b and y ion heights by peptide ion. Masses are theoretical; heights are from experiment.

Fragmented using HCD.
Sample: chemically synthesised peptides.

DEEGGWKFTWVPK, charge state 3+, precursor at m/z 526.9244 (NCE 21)
147.113 2 y1
244.166 16 y2
245.077 38 b2
343.234 2 y3
374.119 6 b3
389.218 4 y6 2+
401.672 4 b7 2+
453.266 2 y7 2+
529.313 6 y4
546.305 2 y8 2+
574.816 6 y9 2+
603.327 52 y10 2+
630.361 4 y5
667.848 100 y11 2+
674.242 2 b6
732.370 2 y12 2+
777.429 8 y6

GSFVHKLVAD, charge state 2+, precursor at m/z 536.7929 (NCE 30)
134.045 21 y1
145.061 12 b2
205.082 77 y2
292.129 28 b3
304.150 8 y3
341.698 21 y6 2+
385.221 18 b7 2+
417.234 3 y4
434.756 45 b8 2+
464.766 42 y8 2+
470.274 44 b9 2+
508.282 12 y9 2+
545.329 36 y5
656.352 17 b6
682.388 100 y6
769.436 44 b7
781.457 26 y7
868.504 44 b8
928.525 5 y8
939.541 5 b9

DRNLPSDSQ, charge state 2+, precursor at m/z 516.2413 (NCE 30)
147.076 49 y1
234.108 30 y2
386.178 14 b3
443.207 8 b8 2+
499.262 100 b4
533.220 41 y5
683.347 34 b6
798.374 55 b7
885.406 32 b8